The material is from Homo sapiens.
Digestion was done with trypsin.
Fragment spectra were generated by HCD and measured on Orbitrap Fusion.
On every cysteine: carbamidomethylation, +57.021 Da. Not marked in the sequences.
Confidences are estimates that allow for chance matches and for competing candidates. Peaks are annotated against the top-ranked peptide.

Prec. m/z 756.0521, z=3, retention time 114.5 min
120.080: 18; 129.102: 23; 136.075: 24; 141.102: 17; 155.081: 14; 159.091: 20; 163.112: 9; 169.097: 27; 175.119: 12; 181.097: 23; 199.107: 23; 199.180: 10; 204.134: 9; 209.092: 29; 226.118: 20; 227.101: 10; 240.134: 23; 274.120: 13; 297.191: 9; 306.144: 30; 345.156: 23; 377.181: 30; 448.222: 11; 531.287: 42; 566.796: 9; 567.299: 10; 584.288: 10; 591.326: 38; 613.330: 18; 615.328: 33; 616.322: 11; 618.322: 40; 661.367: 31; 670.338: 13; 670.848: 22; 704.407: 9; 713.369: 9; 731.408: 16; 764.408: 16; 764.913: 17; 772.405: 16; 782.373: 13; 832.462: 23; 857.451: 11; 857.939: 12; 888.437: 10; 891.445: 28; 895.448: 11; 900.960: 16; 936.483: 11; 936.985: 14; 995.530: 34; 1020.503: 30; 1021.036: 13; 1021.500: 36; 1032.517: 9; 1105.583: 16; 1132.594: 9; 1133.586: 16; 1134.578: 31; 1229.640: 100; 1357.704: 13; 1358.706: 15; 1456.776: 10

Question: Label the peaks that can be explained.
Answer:
1229.640	y10
591.326	y5
995.530	y8
615.328	y10++
1134.578	b11
377.181	b4-H2O
306.144	b3-H2O
209.092	b2-H2O
891.445	b9-H2O
169.097	PA internal
136.075	immonium Y
199.107	a2
345.156	ASW internal
240.134	PAA internal
832.462	y7
670.848	y11-NH3++
159.091	immonium W
226.118	QP internal
120.080	immonium F
764.913	y13++ isotope
141.102	PA-CO internal
900.960	y15++
764.408	y13++
1358.706	y11 isotope
936.985	y16++ isotope
670.338	y11-H2O++
274.120	SW internal
1357.704	y11
175.119	y1
448.222	b5-H2O
936.483	y16++
857.451	y14++
584.288	PAASWA internal
227.101	b2
1456.776	y12
567.299	y9++ isotope
704.407	y6
566.796	y9++
1132.594	y9

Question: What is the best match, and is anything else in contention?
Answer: EPPAASWAVQPHYQLPTAFR
Confidence: 0.99
Further peaks fit a co-eluting peptide: IIGVHQEDELLECLSPATSR (3+, m/z 756.38): y5 531.287, y6 618.322, y7 731.408, b9 1021.500